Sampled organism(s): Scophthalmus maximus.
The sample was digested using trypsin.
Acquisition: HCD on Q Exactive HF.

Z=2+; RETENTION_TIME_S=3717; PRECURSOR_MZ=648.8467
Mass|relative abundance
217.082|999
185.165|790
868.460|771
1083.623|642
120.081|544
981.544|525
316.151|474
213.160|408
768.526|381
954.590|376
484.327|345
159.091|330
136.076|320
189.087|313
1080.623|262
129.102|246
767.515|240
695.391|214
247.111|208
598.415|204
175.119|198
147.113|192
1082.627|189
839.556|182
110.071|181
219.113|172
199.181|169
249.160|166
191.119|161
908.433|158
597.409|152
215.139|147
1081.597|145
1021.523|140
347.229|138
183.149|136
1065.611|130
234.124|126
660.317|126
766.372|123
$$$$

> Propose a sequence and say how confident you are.
SEVITC(+57.02)IFSLK
Match confidence: almost certain, 99%

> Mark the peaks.
- 120.081: immonium F
- 129.102: y1-H2O
- 147.113: y1
- 189.087: a2
- 217.082: b2
- 316.151: b3
- 347.229: y3
- 868.460: y7
- 981.544: y8
- 1080.623: y9
Apparently also in the isolation window: LVEDAGLLPVLR, 2+, precursor 647.89. Ions: y1 175.119, b2 213.160, y4 484.327, y5 597.409, y7 767.515, y10 1082.627